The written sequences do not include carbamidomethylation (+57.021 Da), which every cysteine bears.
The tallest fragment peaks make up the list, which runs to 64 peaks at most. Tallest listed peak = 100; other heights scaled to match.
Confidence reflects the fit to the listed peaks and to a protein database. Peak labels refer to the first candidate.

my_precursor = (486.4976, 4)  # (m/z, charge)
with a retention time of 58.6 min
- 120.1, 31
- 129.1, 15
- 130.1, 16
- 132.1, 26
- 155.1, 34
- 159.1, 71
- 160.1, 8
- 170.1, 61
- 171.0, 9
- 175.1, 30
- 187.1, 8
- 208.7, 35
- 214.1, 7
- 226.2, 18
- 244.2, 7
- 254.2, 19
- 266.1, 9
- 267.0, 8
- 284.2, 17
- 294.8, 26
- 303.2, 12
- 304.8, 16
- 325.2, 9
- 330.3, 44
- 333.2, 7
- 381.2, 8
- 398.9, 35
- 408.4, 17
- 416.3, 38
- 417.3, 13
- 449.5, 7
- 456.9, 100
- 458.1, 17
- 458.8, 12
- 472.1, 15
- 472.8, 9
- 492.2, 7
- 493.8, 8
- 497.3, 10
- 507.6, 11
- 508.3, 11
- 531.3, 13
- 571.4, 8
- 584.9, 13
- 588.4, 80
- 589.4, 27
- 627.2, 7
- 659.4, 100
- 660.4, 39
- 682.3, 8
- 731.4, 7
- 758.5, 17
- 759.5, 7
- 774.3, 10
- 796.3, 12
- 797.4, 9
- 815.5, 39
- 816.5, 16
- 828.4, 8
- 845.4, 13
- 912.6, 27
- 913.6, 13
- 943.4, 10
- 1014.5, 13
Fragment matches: 175.1 y1, 303.2 y2, 416.3 y3, 208.7 y3++, 531.3 y4, 266.1 y4++, 588.4 y5, 294.8 y5++, 659.4 y6, 330.3 y6++, 758.5 y7, 815.5 y8, 408.4 y8++, 912.6 y9, 456.9 y9++, 492.2 y10++, 571.4 y5-NH3, 284.2 b2-NH3, 682.3 b5-NH3, 796.3 b6-NH3, 943.4 b7-NH3, 1014.5 b8-NH3, 120.1 F immonium, 159.1 W immonium, 417.3 y3 M+1, 589.4 y5 M+1, 660.4 y6 M+1, 759.5 y7 M+1, 816.5 y8 M+1, 913.6 y9 M+1
What it could be:
1. WNNFHNFAPGVAGDLKR (high)
Chemical formula: C89H127N27O23 | Mass error: +0.8 ppm | Share of listed intensity explained: 65% | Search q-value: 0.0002

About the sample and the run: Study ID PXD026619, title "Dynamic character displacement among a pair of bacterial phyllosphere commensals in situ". Organisms in this study: Rhizobium sp. Leaf68 and Sphingomonas sp. Leaf257. The digestion used trypsin. How were the spectra acquired? On Orbitrap Fusion, using HCD. Fragment m/z values are accurate only to about 0.5.